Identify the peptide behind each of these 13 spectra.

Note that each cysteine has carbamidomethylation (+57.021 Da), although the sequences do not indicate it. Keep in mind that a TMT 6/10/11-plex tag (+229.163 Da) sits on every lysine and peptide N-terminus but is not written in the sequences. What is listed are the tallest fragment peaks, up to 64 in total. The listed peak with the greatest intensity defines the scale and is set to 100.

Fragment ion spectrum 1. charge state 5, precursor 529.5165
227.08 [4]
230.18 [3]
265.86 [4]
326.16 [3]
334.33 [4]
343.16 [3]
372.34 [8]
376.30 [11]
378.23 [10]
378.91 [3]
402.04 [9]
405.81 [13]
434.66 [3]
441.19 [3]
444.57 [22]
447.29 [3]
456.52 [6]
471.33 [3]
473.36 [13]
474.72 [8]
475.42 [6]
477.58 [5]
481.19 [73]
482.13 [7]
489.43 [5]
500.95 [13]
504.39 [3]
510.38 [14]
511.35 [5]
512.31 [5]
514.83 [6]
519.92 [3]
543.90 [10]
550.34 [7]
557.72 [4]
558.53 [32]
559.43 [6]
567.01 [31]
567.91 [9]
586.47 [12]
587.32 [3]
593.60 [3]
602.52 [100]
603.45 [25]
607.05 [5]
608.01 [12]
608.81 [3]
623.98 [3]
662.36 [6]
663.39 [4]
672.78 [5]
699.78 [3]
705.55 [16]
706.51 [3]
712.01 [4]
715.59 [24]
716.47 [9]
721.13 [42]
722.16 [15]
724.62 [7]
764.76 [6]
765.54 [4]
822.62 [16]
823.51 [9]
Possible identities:
1) MEGDLKAPEVDIKGPK, probability 99%
Annotated peaks: b7^2 (602.52), y9^3 (481.19), y9^2 (721.13), y6^2 (558.53), b6^2 (567.01), b9^2 (715.59), y4^2 (444.57), b11^2 (822.62), b13^3 (705.55), y5^2 (500.95), y2 (473.36), y7^2 (608.01), y1 (376.30), b4 (662.36)

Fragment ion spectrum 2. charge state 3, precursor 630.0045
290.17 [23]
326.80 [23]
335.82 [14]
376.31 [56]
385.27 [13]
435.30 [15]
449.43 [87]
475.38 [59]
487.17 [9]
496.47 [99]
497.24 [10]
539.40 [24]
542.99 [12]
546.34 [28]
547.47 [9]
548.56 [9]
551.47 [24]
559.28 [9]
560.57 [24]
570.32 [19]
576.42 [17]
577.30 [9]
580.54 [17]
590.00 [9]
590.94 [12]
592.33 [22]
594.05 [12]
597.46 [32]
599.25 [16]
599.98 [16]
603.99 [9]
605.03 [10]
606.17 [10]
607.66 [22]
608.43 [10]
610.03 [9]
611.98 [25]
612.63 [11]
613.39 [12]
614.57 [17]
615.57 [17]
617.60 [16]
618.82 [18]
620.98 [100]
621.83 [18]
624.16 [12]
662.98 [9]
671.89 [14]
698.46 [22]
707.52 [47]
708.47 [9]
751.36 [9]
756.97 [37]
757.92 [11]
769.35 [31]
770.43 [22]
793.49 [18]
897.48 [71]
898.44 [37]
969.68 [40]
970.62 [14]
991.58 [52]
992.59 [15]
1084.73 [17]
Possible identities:
1) ESHSVQPTCSAVK, probability 99%
Annotated peaks: y7^2 (496.47), b6^2 (449.43), b6 (897.48), y2 (475.38), y1 (376.31), y7 (991.58), b11^2 (707.52), b6 M+1 (898.44), b12^2 (756.97), b5 (769.35), y3 (546.34), y8^2 (560.57), b11-H2O^2 (698.46), y5 (793.49), y7 M+1 (992.59), b10^2 (671.89), b4^2 (335.82), b5^2 (385.27), prec-H2O^3 (624.16), b8^2 (548.56), y9^2 (610.03), b10-H2O^2 (662.98), y3 M+1 (547.47)

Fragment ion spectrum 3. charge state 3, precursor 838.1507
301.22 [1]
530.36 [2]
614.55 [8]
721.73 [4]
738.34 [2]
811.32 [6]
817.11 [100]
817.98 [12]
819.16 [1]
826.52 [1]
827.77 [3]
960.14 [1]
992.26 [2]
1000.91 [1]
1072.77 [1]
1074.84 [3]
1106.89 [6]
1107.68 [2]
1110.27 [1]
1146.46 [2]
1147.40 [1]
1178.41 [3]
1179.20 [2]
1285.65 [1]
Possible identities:
1) APNISM[Oxidation]PDVDLNLKGPK, probability 90%
Annotated peaks: y7^2 (614.55), y16^2 (1106.89), y9^2 (721.73), y11^2 (827.77), y16^3 (738.34), y3 (530.36), b10 (1285.65), b1 (301.22)

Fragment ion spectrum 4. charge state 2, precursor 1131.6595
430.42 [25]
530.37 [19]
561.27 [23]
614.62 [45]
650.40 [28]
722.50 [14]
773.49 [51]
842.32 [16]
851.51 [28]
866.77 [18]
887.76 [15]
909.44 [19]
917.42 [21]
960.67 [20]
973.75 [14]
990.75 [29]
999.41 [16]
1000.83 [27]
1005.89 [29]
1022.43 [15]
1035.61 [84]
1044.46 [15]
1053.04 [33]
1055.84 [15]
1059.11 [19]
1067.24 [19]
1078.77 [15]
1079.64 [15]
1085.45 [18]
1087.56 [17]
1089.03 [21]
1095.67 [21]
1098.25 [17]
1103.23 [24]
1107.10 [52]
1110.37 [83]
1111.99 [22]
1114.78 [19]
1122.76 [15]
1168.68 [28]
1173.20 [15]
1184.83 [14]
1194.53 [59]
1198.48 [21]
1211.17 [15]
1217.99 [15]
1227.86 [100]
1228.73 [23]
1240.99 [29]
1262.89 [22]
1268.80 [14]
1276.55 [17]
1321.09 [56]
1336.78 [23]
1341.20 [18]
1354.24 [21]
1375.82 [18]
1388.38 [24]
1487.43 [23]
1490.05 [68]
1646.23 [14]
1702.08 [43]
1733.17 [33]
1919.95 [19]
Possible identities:
1) ISMPDFDLNLKGPK, probability 99%
Annotated peaks: y7 (1227.86), b7 (1035.61), y9 (1490.05), b5 (773.49), y7^2 (614.62), y11 (1702.08), b11 (1733.17), y5 (1000.83), b2 (430.42), y7 M+1 (1228.73), y12^2 (917.42), y13^2 (960.67), y3 (530.37), y6 (1114.78), b10 (1375.82), y4 (887.76), prec-H2O^2 (1122.76)

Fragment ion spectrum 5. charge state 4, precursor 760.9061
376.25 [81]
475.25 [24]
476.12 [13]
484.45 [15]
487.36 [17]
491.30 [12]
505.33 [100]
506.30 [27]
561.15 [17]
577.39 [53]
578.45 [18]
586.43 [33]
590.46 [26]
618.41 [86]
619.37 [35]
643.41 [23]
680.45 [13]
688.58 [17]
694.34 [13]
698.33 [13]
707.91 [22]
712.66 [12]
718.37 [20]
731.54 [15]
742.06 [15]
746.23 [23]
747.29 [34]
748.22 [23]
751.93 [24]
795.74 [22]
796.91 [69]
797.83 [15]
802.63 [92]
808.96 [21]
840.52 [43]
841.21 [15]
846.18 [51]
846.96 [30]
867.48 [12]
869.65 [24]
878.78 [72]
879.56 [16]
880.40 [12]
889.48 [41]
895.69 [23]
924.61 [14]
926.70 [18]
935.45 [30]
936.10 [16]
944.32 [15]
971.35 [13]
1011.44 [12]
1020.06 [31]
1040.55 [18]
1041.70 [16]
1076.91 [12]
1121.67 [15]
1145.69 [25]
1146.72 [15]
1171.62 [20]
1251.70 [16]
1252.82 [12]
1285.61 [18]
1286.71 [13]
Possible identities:
1) MVYSTCSLNPIEDEAVIASLLEK, probability 90%
Annotated peaks: y2 (505.33), y3 (618.41), y1 (376.25), y14^2 (878.78), y6 (889.48), y3 M+1 (619.37), b16^2 (1020.06), y2 M+1 (506.30), b8 (1171.62), b9 (1285.61), b7-H2O (1040.55), y2-H2O (487.36), y4 (731.54), b6 (971.35), b9 M+1 (1286.71), b17^2 (1076.91)

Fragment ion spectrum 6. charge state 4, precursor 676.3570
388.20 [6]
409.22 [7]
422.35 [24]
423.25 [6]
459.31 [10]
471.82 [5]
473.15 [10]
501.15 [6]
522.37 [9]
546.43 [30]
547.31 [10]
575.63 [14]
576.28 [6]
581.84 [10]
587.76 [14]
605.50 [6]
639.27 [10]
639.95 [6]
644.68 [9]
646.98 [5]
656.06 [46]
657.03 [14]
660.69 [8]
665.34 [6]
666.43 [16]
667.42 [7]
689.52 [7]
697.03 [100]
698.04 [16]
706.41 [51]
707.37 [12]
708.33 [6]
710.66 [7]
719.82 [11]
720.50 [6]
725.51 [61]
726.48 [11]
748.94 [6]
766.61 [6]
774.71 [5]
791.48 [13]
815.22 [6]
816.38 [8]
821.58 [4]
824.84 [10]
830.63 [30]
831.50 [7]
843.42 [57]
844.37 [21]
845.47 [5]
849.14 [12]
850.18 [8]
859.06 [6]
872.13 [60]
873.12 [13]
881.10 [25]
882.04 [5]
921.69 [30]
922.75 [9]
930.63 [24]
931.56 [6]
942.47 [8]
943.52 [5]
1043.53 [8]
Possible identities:
1) TKEQFGQDGPITVHCSAGVGR, probability 99%
Annotated peaks: b8^2 (697.03), b9^2 (725.51), b12-H2O^2 (872.13), y8 (843.42), y7 (706.41), y13^2 (656.06), b13-H2O^2 (921.69), y6 (546.43), b11^2 (830.63), b12^2 (881.10), b13^2 (930.63), y8^2 (422.35), y8 M+1 (844.37), b6^2 (575.63), y7 M+1 (707.37), y6 M+1 (547.31), y5 (459.31), y10^2 (522.37), y9 (942.47), y10 (1043.53), y4 (388.20), y9^2 (471.82)

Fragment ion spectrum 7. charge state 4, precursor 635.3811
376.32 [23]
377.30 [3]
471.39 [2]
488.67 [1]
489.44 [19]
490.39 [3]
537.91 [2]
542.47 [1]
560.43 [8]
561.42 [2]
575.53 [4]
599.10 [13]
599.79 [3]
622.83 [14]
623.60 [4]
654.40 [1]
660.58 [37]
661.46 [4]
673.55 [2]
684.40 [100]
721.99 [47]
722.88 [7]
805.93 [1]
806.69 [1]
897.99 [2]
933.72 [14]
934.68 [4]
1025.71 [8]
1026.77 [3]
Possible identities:
1) RLEDQLAGLQQELAALALK, probability 90%
Annotated peaks: y1 (376.32), y2 (489.44), b15^2 (933.72), y3 (560.43), b17^2 (1025.71), y2 M+1 (490.39), y1 M+1 (377.30), y3 M+1 (561.42), y4 (673.55)

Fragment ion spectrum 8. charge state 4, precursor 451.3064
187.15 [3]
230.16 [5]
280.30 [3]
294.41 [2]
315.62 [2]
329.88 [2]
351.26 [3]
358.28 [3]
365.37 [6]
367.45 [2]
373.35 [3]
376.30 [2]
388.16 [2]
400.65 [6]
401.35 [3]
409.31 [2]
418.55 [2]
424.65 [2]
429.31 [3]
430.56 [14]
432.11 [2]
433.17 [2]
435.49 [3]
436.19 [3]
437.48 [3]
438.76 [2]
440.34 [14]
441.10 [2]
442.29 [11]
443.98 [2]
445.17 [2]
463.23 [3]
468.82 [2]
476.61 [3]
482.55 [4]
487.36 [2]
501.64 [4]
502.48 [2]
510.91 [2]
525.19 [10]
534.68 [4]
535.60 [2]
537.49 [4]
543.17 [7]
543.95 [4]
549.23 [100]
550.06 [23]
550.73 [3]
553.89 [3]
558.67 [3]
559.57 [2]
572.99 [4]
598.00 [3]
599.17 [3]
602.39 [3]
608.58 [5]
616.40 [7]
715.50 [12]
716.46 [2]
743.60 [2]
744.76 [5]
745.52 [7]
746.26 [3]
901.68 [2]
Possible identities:
1) KAAATPAKK, probability 90%
Annotated peaks: y2-H2O (715.50), b5-H2O^2 or y4-H2O^2 (442.29), y8^2 (608.58), y7^2 (572.99), y6^2 (537.49), y1 (376.30), y2-H2O M+1 (716.46)

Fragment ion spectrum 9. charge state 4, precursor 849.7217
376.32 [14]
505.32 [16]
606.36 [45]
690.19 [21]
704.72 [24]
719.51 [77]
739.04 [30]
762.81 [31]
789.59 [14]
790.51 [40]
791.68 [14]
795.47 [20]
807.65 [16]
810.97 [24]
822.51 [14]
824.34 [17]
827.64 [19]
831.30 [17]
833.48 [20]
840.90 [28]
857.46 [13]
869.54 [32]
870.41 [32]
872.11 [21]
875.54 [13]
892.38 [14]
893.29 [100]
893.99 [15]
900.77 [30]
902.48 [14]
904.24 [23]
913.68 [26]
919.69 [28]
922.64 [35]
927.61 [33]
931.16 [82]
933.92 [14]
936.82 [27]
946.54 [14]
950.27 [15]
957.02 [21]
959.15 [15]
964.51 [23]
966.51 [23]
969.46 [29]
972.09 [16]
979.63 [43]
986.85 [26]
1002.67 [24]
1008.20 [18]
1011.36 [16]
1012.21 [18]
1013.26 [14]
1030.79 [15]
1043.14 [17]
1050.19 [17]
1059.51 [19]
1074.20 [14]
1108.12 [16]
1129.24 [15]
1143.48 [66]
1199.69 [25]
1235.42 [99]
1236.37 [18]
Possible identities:
1) LQNALNEQRVEFATLQEALAHALTEK, probability 99%
Annotated peaks: b22^3 (893.29), b20^2 (1235.42), b23^3 (931.16), y4 (719.51), b18^2 (1143.48), y3 (606.36), y5 (790.51), b14^2 (922.64), y6 (927.61), b21^3 (869.54), b11^2 (762.81), y15^2 (936.82), b14-H2O^2 (913.68), b19^2 (1199.69), b13^2 (872.11), y13^2 (827.64), b16^2 (1043.14), y2 (505.32), y5 M+1 (791.68), y1 (376.32)

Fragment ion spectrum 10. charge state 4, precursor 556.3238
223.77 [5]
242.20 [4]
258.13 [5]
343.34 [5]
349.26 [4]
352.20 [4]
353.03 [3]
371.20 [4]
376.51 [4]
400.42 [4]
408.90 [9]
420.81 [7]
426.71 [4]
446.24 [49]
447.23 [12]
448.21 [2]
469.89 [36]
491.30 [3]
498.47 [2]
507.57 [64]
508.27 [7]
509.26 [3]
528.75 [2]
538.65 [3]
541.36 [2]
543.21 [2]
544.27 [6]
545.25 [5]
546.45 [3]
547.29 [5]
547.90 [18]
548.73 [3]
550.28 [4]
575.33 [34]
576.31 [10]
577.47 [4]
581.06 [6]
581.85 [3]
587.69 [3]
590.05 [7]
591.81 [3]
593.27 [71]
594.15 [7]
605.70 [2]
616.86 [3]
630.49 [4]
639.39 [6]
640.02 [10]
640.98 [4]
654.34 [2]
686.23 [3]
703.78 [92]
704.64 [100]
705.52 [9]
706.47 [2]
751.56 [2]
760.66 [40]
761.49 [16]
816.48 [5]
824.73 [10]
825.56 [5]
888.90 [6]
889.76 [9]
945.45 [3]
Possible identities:
1) LRPIPITASVEIQEPSSR, probability 99%
Annotated peaks: b11^2 (703.78), y4 (446.24), b12^2 (760.66), y5 (575.33), y4 M+1 (447.23), b13^2 (824.73), y5 M+1 (576.31), y7^2 (408.90), b9^2 (590.05), b1 (343.34), y7 (816.48), y3 (349.26), y8 (945.45)

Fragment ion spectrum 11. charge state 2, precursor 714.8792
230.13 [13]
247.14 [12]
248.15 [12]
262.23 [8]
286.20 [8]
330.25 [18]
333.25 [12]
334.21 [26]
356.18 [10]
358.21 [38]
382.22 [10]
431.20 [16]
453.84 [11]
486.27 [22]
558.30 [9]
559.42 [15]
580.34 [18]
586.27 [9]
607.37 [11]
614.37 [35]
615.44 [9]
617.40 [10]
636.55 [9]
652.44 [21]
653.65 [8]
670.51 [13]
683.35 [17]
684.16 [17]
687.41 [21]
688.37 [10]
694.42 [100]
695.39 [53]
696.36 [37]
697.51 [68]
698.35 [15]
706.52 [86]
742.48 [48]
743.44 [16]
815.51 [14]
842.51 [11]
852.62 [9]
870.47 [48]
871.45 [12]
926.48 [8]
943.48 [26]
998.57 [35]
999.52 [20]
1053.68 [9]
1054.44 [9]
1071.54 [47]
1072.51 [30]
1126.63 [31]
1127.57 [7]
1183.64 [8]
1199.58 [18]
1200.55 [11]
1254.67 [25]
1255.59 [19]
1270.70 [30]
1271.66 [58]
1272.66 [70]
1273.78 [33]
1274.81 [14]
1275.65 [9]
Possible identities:
1) QQQQQQQQR, probability 99%
Annotated peaks: b5 (870.47), b4 (742.48), y8 (1071.54), b1 (358.21), b6 (998.57), b3 (614.37), b7 (1126.63), y8 M+1 (1072.51), y7 (943.48), b8 (1254.67), b2 (486.27), y5 (687.41), b6 M+1 (999.52), b8 M+1 (1255.59), a1 (330.25), y3 (431.20), b4 M+1 (743.44), y4 (559.42), y6 (815.51), b5 M+1 (871.45), a5 (842.51), y5 M+1 (688.37), b3 M+1 (615.44), y7-NH3 (926.48), y2-NH3 (286.20), b7 M+1 (1127.57)

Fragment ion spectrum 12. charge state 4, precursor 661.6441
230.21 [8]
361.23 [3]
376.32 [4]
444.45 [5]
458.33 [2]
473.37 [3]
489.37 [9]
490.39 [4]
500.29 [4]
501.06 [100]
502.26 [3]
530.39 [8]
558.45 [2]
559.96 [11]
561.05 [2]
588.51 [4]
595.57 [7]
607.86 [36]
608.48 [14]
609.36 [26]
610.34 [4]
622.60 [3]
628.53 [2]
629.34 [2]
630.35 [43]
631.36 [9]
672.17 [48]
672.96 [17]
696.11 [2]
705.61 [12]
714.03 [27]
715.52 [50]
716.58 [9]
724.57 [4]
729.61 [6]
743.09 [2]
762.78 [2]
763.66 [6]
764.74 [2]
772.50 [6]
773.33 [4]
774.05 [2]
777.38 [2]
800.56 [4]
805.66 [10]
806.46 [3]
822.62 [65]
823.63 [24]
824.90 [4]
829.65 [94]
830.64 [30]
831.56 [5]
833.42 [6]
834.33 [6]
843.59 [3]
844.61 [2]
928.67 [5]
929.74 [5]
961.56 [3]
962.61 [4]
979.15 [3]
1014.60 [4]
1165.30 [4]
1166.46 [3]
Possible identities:
1) VEGDMKVPDVDIKGPK, probability 99%
Annotated peaks: y5^2 (501.06), b11^2 (822.62), b9^2 (715.52), y12^3 (672.17), b4 (630.35), y7^2 (607.86), y9^2 (714.03), b7^2 (609.36), b13^3 or y9-NH3^2 (705.61), b6^2 (559.96), b4 M+1 (631.36), y3 (530.39), y10^2 (763.66), y1 (376.32), y2 (473.37), b2 (458.33)

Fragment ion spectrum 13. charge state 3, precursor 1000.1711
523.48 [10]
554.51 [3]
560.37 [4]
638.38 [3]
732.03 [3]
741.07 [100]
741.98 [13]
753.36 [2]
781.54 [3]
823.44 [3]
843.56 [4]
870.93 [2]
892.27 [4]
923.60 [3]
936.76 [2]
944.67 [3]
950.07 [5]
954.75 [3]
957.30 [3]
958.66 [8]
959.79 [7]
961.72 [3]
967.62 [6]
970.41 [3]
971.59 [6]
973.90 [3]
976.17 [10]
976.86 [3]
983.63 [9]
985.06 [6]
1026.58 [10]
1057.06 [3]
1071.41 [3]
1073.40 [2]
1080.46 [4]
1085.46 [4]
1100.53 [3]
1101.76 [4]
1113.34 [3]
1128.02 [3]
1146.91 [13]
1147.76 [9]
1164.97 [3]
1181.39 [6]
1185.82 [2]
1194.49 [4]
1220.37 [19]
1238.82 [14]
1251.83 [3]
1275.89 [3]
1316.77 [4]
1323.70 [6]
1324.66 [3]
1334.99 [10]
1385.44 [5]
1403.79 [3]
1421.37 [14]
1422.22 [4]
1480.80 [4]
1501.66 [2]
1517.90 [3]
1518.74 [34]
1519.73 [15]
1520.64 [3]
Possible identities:
1) TTQPSINESESDPFEVVRDDFK, probability 99%
Annotated peaks: y10^2 (741.07), b12 (1518.74), y19^2 (1220.37), b12 M+1 (1519.73), b20^2 (1238.82), y21^2 (1334.99), y2 (523.48), b7 (971.59), y14^2 (950.07), b3 (560.37), y10 (1480.80), b10 (1316.77), b8 (1100.53), y3 (638.38), b11 (1403.79), y4 (753.36)

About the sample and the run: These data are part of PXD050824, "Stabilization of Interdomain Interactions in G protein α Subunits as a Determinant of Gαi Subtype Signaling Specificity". Origin (species): Homo sapiens. Peptides were generated by digestion with trypsin. Spectra were acquired by CID fragmentation; the instrument was Orbitrap Fusion. Fragment m/z values are accurate only to about 0.5.